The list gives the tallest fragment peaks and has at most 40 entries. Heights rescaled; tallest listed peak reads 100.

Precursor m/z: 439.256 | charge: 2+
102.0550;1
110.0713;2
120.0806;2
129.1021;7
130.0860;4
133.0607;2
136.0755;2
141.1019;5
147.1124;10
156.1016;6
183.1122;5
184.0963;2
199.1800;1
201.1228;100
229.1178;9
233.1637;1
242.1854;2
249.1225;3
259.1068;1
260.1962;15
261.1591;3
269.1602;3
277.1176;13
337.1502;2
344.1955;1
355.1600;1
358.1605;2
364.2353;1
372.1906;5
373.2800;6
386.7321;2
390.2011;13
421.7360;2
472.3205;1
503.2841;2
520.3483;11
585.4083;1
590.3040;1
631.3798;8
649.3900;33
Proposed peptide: DIEFLLK [very high]
Modifications: none | Elemental formula: C42H68N8O12 | Calculated mass: 876.4957 Da | Matched intensity: 86% | Backbone bonds with an ion: 5 of 6 | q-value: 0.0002 | Protein: Phospholipase A-2-activating protein (MARPO_0131s0025, A0A2R6W862) | Residues the ladder does not order: D1-I2
Fragment matches: E immonium (102.0550); F immonium (120.0806); y1-H2O+ (129.1021); y1-NH3+ (130.0860); y1+ (147.1124); a2+ (201.1228); b2+ (229.1178); internal FL-CO (233.1637); y2-H2O+ (242.1854); internal EF-CO (249.1225); internal EF-H2O (259.1068); y2+ (260.1962); internal FL (261.1591); internal EF (277.1176); b3+ (358.1605); internal IEF-H2O (372.1906); y3+ (373.2800); internal IEF (390.2011); internal IEFL (503.2841); y4+ (520.3483); y5-H2O+ (631.3798); y5+ (649.3900)

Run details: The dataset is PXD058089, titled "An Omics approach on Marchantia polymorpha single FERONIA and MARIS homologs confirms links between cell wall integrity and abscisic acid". Organism: Marchantia polymorpha. Conditions of this sample: run type: fraction series; material: thallus with rhizoids; pooled conditions: Tak-1, Tak-2, Mpfer-1, Mpmri-1; extract: strong cation exchange fractionation; fraction: SCX fraction 5. The protein sample was treated with trypsin for digestion. Instrument: Q Exactive Plus, HCD.